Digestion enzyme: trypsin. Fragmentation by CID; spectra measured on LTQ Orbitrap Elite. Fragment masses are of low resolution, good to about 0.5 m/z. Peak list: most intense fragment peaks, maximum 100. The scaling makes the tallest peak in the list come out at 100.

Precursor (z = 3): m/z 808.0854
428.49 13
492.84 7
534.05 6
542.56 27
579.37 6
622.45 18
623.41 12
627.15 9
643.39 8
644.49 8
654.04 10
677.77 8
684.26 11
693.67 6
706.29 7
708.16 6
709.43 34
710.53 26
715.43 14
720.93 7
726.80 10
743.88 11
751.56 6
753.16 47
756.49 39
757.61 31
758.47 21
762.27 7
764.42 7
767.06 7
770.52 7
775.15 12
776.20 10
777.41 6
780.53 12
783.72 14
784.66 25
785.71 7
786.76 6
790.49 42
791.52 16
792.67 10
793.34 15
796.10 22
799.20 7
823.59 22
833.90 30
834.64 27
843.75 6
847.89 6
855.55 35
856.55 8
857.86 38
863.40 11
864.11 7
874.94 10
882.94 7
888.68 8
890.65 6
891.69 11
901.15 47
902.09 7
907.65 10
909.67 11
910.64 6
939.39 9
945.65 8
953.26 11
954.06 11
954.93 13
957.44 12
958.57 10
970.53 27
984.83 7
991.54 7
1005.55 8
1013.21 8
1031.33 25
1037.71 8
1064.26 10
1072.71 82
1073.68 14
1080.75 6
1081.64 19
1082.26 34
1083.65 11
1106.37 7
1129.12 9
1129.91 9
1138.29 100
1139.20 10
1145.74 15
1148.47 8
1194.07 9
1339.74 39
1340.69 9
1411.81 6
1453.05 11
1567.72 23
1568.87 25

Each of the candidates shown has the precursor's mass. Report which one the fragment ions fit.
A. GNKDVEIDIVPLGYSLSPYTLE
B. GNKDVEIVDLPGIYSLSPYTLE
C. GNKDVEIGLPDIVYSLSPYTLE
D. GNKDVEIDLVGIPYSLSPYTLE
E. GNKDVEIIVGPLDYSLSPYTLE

Choose B, GNKDVEIVDLPGIYSLSPYTLE.

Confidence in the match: almost certain
Peaks accounted for: 622.45 y_5; 709.43 y_6; 909.67 y_8; 1072.71 y_9; 1339.74 y_12; 1567.72 y_14; 643.39 b_6; 756.49 b_7; 855.55 b_8; 428.49 b_8(2+); 970.53 b_9; 1083.65 b_10; 542.56 b_10(2+); 857.86 b_16(2+); 901.15 b_17(2+); 1031.33 b_19(2+); 1081.64 b_20(2+); 1138.29 b_21(2+); 1129.12 b_21-H2O(2+); 856.55 b_8 iso1; 910.64 y_8 iso1; 1073.68 y_9 iso1; 1340.69 y_12 iso1; 1568.87 y_14 iso1